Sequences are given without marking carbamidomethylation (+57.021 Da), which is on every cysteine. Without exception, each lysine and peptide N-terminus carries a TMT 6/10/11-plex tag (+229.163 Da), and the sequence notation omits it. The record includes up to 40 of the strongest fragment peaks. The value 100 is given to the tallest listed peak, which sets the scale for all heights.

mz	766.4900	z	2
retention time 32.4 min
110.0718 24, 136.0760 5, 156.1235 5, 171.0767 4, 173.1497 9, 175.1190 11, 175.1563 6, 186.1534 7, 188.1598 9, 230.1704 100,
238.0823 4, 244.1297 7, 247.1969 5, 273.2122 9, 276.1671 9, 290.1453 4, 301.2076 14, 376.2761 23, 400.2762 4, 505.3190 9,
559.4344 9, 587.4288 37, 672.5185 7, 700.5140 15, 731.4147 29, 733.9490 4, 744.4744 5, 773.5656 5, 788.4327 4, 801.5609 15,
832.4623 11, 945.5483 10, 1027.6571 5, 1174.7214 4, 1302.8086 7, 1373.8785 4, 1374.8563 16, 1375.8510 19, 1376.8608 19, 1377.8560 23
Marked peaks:
y1	376.2761
y2	505.3190
y4	731.4147
y5	832.4623
y6	945.5483
b1	587.4288
b2	700.5140
b3	801.5609
b5	1027.6571
a1	559.4344
a2	672.5185
a3	773.5656
cleaved tag	230.1704
Plausible peptides:
- KITPEEK	secure, 99%
Calculated monoisotopic mass: 1530.9590 Da
Precursor error: +4.2 ppm
Matched intensity: 53%
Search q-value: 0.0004
Species: Mus musculus
Stretches of unproven order: P4-E5

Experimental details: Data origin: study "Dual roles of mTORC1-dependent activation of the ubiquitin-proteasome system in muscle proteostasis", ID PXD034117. Species sampled: Mus musculus. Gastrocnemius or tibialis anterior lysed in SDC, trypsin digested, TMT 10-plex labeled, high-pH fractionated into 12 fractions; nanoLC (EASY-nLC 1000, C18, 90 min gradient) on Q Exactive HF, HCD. Sample conditions: material: skeletal muscle. The sample was digested using trypsin. The mass spectrometer was Q Exactive HF.